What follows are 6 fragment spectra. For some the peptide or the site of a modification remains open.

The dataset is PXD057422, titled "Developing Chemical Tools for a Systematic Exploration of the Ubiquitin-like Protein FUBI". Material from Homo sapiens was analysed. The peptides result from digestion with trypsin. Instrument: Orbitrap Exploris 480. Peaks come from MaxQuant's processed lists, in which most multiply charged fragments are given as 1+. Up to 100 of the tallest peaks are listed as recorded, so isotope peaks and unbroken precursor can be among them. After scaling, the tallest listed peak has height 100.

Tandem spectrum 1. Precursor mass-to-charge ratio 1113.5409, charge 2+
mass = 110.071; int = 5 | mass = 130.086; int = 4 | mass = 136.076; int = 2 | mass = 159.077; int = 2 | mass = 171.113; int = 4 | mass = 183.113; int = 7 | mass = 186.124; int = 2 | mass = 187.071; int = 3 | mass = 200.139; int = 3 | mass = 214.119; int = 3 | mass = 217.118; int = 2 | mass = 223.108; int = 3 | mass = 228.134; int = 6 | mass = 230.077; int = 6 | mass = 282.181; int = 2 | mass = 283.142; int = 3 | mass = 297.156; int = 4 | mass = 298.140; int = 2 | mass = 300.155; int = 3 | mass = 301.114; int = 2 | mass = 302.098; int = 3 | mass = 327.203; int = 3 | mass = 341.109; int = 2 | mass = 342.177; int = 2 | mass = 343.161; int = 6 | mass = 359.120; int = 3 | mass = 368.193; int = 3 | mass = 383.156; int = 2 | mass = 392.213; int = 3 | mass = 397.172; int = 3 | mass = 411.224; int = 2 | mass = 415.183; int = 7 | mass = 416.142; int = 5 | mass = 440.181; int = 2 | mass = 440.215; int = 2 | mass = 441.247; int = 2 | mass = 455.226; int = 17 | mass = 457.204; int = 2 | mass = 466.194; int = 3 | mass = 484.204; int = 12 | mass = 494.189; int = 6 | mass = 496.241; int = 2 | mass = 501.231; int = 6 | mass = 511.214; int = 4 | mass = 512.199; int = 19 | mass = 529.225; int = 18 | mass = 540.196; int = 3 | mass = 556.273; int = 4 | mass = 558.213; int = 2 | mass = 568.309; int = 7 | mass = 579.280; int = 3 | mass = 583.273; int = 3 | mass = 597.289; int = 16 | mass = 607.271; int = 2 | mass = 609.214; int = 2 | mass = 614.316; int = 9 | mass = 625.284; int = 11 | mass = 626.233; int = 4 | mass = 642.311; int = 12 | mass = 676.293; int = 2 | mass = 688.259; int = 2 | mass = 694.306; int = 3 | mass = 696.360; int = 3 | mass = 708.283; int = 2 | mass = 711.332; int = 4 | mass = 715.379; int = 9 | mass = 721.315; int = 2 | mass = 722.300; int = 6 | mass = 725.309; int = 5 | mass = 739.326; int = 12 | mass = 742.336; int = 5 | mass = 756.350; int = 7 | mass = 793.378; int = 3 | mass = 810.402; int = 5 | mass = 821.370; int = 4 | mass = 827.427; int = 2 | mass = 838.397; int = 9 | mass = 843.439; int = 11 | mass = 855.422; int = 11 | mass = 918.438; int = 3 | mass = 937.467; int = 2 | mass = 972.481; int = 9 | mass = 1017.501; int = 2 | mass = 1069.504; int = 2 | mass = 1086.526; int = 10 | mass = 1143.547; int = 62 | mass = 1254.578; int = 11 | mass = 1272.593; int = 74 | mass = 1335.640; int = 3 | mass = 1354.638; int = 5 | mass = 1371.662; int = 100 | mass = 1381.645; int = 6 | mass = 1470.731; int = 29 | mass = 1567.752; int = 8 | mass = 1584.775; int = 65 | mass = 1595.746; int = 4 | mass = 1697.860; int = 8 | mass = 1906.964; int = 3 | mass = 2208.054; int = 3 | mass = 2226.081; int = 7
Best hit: no confident match

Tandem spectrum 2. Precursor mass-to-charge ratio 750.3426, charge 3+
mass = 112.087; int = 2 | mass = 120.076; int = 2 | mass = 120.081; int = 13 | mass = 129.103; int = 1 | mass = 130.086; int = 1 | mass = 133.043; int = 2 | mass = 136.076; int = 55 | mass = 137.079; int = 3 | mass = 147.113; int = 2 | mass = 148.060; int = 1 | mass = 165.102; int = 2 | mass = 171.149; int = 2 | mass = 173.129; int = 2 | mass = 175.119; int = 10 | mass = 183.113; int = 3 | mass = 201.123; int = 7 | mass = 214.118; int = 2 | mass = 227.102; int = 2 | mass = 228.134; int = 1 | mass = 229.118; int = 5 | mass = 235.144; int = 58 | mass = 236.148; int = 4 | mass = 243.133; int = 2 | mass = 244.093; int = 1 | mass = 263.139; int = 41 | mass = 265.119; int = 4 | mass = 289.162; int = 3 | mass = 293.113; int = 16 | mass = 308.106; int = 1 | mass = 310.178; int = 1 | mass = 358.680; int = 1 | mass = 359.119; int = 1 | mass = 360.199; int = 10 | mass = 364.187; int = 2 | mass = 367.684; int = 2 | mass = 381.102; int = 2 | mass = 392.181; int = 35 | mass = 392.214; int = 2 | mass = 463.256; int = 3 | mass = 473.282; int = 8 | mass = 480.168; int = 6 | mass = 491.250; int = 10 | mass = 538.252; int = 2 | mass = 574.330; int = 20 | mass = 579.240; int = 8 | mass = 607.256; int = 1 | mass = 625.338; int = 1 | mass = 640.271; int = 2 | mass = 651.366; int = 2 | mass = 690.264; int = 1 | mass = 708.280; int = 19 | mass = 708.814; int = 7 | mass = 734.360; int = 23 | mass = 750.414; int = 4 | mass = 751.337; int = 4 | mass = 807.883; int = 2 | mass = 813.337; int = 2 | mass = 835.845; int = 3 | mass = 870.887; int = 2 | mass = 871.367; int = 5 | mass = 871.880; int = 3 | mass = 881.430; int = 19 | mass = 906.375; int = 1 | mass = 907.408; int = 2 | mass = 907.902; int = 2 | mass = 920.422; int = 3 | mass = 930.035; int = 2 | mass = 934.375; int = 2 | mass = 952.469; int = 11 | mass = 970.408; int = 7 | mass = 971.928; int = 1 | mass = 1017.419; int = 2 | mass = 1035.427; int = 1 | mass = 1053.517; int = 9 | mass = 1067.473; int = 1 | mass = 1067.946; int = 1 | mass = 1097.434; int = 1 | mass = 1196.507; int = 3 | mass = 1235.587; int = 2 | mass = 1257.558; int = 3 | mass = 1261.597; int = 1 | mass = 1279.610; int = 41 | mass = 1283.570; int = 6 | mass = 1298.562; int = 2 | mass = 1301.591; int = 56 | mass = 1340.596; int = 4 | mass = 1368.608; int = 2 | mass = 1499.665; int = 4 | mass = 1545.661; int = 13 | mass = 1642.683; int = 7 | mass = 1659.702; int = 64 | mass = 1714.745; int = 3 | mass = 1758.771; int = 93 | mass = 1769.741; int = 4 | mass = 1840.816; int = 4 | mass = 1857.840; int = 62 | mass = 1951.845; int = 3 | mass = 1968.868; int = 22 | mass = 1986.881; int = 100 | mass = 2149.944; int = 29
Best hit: VYEVVNEDPETAFC[Carbamidomethyl]TLANR with a sodium ion in place of a proton (+21.982 Da) (unlocalised)
Confidence: good
Could also be: n/a
From protein: Ubiquitin carboxyl-terminal hydrolase 16 (USP16, Q9Y5T5)
Matched peaks:
m/z 175.12: y1
m/z 289.16: y2
m/z 360.20: y3
m/z 473.28: y4
m/z 574.33: y5
m/z 734.36: y6
m/z 367.68: y6^2+
m/z 881.43: y7
m/z 952.47: y8
m/z 1053.52: y9
m/z 1279.61: y11
m/z 708.81: y12^2+
m/z 1545.66: y13
m/z 1659.70: y14
m/z 1758.77: y15
m/z 1857.84: y16
m/z 1986.88: y17
m/z 2149.94: y18
m/z 263.14: b2
m/z 392.18: b3
m/z 491.25: b4
m/z 970.41: b8
m/z 1067.47: b9
m/z 1196.51: b10
m/z 358.68: y6-18^2+
m/z 1261.60: y11-18
m/z 1642.68: y14-17
m/z 870.89: y15-18^2+
m/z 1840.82: y16-17
m/z 920.42: y16-18^2+
m/z 1968.87: y17-18
m/z 235.14: a2
m/z 364.19: a3
m/z 463.26: a4
m/z 201.12: int. EV-28
m/z 214.12: int. VN
m/z 227.10: int. PE
m/z 229.12: int. EV
m/z 244.09: int. NE
m/z 265.12: int. YE-28
m/z 293.11: int. YE
m/z 308.11: int. FC[Carbamidomethyl]
m/z 381.10: int. NED[Cation:Na]
m/z 480.17: int. VNED[Cation:Na]
m/z 112.09: R-17 immonium
m/z 120.08: F immonium
m/z 133.04: C(cam) immonium
m/z 136.08: Y immonium
m/z 137.08: Y immonium isotope
m/z 236.15: a2 isotope

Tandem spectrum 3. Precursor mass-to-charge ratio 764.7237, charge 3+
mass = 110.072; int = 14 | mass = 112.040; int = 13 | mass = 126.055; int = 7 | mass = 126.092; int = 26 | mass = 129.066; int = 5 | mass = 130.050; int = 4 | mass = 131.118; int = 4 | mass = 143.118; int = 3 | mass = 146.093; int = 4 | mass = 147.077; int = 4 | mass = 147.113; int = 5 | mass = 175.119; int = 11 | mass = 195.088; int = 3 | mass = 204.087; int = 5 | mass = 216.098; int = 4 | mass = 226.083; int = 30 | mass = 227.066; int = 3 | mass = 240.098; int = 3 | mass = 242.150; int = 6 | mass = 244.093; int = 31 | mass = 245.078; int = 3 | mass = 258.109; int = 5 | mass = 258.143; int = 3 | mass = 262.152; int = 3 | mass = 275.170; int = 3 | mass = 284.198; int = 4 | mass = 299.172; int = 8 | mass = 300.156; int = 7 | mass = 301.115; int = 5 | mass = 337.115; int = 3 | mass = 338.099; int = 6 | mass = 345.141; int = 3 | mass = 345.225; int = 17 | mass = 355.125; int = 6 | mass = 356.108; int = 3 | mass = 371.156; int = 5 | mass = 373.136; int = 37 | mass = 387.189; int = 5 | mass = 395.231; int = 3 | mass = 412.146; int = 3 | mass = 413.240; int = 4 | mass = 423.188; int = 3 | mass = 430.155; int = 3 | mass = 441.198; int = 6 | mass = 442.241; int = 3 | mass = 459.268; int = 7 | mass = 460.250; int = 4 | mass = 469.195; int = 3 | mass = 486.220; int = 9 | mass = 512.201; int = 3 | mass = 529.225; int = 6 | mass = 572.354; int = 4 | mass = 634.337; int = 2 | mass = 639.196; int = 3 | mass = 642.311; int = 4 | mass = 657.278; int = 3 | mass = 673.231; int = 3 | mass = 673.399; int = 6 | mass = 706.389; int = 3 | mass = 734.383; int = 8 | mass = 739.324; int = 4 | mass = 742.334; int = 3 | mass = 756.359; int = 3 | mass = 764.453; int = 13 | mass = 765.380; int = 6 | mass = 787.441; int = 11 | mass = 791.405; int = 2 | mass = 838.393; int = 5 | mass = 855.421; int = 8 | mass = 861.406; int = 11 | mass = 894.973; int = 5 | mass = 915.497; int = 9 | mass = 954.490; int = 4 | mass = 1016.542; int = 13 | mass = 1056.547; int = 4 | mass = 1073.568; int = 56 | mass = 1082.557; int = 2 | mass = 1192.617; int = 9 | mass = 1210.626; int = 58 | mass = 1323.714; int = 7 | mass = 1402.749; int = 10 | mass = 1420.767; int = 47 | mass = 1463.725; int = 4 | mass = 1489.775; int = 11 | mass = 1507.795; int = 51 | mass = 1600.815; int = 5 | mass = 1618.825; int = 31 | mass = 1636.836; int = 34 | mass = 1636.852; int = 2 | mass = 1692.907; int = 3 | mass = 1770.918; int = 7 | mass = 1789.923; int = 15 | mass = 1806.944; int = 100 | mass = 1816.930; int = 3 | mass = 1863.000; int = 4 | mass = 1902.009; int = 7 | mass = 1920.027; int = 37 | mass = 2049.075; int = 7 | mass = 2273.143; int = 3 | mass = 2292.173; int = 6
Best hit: no reliable match

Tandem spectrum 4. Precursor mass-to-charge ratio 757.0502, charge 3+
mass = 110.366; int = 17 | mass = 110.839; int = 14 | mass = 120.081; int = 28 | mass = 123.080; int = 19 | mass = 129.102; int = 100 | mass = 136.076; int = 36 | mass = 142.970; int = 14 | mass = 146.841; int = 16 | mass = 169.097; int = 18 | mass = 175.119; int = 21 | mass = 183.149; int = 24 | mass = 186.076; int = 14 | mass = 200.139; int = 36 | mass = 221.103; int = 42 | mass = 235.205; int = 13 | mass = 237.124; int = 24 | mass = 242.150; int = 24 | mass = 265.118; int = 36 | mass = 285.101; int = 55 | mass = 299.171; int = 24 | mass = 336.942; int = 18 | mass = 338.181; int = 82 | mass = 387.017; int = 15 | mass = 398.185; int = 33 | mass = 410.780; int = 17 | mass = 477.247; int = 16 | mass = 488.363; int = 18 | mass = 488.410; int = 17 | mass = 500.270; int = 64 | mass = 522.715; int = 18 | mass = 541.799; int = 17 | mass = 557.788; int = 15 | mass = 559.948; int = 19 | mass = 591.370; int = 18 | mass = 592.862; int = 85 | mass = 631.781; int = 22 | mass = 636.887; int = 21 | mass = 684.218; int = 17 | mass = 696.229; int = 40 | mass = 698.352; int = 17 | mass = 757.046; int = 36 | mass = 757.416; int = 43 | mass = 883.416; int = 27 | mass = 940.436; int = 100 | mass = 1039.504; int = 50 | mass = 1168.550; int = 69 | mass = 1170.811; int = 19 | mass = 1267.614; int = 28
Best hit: M[Oxidation]HLYLGAAKVEVGTEVTDYR picked at isotope +1
Confidence: good
Could also be: n/a
From protein: Acetyl-CoA carboxylase 1 (ACACA, Q13085) | Order not fixed by the main ion series: M1-H2, Y4-A8, T14-D18
Matched peaks:
m/z 175.12: y1
m/z 338.18: y2
m/z 883.42: y7
m/z 940.44: y8
m/z 1039.50: y9
m/z 1168.55: y10
m/z 1267.61: y11
m/z 698.35: y12^2+
m/z 285.10: b2
m/z 398.19: b3
m/z 221.10: b2-64
m/z 541.80: b10-18^2+
m/z 242.15: int. LGA
m/z 136.08: Y immonium

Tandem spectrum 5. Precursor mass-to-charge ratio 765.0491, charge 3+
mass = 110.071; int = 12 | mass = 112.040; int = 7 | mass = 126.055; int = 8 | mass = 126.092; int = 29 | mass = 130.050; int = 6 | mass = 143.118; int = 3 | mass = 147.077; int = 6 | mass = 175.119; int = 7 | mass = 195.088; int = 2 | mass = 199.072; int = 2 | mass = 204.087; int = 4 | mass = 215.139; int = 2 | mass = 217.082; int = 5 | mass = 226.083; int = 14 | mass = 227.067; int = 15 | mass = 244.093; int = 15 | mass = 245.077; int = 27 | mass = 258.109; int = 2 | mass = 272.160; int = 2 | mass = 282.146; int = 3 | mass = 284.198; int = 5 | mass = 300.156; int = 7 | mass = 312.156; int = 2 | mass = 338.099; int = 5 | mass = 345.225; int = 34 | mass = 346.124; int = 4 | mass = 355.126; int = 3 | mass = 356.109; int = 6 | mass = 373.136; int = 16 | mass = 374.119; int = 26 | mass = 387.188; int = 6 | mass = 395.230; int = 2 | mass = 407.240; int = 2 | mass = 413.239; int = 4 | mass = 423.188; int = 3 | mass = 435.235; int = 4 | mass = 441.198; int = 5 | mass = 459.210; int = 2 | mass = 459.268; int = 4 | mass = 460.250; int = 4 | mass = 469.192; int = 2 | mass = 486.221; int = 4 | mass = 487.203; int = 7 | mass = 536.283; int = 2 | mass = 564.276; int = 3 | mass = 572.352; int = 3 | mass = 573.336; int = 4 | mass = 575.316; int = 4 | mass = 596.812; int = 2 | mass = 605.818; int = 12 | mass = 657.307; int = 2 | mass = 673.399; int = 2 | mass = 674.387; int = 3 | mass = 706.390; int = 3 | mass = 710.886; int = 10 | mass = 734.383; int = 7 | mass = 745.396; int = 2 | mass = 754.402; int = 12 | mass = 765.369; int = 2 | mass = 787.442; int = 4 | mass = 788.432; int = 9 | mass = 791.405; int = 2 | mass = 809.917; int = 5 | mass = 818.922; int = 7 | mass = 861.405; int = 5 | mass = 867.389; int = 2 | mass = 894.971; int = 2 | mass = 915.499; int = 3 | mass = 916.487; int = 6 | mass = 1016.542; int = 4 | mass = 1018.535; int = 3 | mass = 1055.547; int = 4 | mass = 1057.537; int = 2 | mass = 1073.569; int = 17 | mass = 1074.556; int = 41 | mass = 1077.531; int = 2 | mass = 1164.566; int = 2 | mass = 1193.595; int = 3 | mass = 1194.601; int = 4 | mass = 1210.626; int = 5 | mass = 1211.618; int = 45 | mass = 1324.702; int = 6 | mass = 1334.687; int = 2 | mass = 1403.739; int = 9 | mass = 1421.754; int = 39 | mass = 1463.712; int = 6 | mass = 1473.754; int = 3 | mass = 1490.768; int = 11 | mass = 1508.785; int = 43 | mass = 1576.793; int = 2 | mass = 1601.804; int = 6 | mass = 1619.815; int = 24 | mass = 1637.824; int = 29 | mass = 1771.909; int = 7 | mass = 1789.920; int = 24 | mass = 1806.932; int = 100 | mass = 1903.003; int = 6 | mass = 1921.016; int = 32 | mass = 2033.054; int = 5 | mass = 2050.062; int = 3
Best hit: EQQATDQRSNIRDNVEM[Oxidation]IK picked at isotope +2
Confidence: speculative
Could also be: ESLM[Oxidation]NQSRWNSGLRGLSWR, speculative
The fragments do not clearly separate these candidates.
Matched peaks (first sequence):
m/z 407.24: y3
m/z 536.28: y4
m/z 1334.69: y11
m/z 1490.77: y12
m/z 809.92: y13^2+
m/z 258.11: b2
m/z 1473.75: y12-17
m/z 1601.80: y13-17

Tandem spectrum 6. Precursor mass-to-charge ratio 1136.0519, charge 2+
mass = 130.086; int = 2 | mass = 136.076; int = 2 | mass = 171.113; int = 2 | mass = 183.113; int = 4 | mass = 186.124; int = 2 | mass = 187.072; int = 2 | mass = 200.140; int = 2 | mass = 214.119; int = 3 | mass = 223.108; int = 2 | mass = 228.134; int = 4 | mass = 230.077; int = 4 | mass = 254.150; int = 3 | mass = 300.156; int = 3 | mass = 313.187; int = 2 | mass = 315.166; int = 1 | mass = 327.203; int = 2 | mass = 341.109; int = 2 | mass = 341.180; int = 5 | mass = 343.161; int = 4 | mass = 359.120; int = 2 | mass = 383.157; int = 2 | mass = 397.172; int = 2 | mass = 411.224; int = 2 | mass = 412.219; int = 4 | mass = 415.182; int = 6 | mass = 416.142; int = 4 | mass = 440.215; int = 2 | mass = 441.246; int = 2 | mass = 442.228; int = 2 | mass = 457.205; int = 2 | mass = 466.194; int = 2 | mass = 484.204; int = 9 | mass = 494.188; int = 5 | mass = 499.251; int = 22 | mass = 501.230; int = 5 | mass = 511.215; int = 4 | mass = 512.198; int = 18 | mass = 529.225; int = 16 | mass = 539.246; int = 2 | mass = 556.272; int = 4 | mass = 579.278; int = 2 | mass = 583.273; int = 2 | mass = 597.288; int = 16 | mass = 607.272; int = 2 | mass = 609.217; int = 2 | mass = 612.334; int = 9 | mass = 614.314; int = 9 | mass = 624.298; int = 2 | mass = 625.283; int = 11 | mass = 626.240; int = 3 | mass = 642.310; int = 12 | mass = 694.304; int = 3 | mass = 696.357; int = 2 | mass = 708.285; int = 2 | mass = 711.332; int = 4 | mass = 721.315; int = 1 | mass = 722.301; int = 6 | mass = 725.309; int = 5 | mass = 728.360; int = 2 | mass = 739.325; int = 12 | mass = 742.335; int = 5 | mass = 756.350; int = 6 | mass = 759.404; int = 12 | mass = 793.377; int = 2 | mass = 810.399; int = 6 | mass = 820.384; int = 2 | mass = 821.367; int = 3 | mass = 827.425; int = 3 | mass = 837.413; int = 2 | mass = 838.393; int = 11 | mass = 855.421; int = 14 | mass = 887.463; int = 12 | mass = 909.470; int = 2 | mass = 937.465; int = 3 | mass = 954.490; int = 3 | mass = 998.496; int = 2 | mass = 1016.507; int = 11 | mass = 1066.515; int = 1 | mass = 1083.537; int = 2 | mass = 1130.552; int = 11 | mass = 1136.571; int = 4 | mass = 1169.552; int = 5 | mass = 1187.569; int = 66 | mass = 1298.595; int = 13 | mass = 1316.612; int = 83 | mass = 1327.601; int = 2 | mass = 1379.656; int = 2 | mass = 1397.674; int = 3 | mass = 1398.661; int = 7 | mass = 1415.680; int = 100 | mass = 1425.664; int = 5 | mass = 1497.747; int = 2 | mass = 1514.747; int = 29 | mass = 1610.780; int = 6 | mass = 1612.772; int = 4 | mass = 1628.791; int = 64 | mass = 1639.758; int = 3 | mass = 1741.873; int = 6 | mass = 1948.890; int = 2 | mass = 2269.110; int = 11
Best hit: EQELQNLLDKYM[Oxidation]KNSDASK picked at isotope +1
Confidence: speculative
Could also be: n/a
Matched peaks:
m/z 1187.57: y10
m/z 1415.68: y12
m/z 742.34: b6
m/z 855.42: b7
m/z 1083.54: b9
m/z 130.09: y1-17
m/z 1169.55: y10-18
m/z 1397.67: y12-18
m/z 1398.66: y12-17
m/z 998.50: y17-17^2+
m/z 725.31: b6-17
m/z 837.41: b7-18
m/z 838.39: b7-17
m/z 1948.89: b16-17
m/z 827.43: a7
m/z 499.25: int. QELQ
m/z 136.08: Y immonium